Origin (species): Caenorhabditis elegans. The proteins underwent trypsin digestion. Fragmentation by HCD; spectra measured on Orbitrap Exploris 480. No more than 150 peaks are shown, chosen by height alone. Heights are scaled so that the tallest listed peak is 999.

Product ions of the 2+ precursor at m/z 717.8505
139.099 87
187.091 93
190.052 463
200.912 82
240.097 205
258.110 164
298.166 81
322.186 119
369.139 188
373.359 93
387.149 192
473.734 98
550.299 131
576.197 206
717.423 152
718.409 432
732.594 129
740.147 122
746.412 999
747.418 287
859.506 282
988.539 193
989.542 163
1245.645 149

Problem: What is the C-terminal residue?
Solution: R, that is, arginine.

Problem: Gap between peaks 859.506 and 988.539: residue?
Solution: The gap amounts to 129.033; the matching residue is glutamate (E) at residue mass 129.043.

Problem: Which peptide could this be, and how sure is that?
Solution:
* [Acetyl]-M[Oxidation]EQELPVDIFR (confidence 0.99)

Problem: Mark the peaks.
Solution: b1 190.05 | internal EQ-H2O 240.10 | internal EQ 258.11 | y2 322.19 | internal EQE-H2O 369.14 | internal EQE 387.15 | y4 550.30 | b4 576.20 | y6 746.41 | y6 iso1 747.42 | y7 859.51 | y8 988.54 | y8 iso1 989.54 | y10 1245.65

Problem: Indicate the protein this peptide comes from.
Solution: F-box domain-containing protein (CELE_Y32B12B.2, Q9XX35), residues 1 to 11.

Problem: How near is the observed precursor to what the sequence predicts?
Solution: The expected m/z is 717.8503, making the error +0.3 ppm.

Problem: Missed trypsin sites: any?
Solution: Count: 0.